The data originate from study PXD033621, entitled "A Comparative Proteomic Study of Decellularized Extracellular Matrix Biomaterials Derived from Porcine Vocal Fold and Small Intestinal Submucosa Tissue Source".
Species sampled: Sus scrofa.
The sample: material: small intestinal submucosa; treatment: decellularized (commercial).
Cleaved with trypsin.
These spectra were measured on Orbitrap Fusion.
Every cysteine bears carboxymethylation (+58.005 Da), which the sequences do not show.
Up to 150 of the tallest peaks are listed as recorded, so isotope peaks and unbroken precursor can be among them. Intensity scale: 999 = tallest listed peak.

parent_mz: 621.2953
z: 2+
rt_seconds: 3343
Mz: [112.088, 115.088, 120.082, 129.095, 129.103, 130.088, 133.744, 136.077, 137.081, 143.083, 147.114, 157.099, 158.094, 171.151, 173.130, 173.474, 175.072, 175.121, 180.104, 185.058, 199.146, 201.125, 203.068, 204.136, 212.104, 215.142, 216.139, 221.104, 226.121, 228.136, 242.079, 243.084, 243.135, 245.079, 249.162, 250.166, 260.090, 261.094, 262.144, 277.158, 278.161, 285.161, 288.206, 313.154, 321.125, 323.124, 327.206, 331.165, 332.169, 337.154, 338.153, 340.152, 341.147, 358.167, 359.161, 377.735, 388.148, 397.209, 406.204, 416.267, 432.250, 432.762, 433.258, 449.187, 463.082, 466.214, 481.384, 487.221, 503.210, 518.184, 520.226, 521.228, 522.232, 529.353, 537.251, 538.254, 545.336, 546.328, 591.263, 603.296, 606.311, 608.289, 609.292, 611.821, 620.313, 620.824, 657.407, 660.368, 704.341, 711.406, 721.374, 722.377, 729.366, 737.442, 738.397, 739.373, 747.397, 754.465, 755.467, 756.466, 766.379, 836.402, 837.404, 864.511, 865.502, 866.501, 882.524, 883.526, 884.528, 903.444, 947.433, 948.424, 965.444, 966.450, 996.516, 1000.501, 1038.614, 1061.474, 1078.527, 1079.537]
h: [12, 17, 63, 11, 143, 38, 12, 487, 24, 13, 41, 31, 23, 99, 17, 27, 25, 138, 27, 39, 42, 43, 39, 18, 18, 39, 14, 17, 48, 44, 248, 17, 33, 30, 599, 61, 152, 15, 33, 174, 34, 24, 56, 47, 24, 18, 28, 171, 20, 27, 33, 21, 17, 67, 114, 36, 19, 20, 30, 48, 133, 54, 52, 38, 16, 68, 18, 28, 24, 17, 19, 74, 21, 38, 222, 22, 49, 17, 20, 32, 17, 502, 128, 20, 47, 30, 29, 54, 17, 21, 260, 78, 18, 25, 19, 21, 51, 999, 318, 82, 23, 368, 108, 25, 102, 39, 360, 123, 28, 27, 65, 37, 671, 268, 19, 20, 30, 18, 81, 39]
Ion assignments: 112.088 -> immonium R-NH3, 115.088 -> internal AA-CO, 136.077 -> immonium Y, 137.081 -> immonium Y 13C, 143.083 -> internal AA, 158.094 -> y1-NH3, 175.121 -> y1, 215.142 -> internal LE-CO, 243.135 -> internal LE, 245.079 -> internal ED, 249.162 -> a2, 250.166 -> a2 13C, 277.158 -> b2, 278.161 -> b2 13C, 321.125 -> y2-NH3, 338.153 -> y2, 340.152 -> internal LED-H2O, 358.167 -> internal LED, 406.204 -> b3, 449.187 -> y3-NH3, 466.214 -> y3, 520.226 -> y4-NH3, 521.228 -> b4, 522.232 -> b4 13C, 537.251 -> y4, 538.254 -> y4 13C, 591.263 -> y5-NH3, 608.289 -> y5, 609.292 -> y5 13C, 704.341 -> y6-NH3, 721.374 -> y6, 722.377 -> y6 13C, 836.402 -> y7, 837.404 -> y7 13C, 947.433 -> y8-H2O, 948.424 -> y8-NH3, 965.444 -> y8, 966.450 -> y8 13C, 1078.527 -> y9, 1079.537 -> y9 13C
Rank 1: YLEDIAAQM[Dioxidation]R
Conf.: 90%
Modifications: dioxidation on M9
Elemental formula: C52H84N14O19S
Precursor error: +0.2 ppm
Backbone bonds with an ion: 9 of 9
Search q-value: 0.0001
Measured neutral mass: 1240.576 Da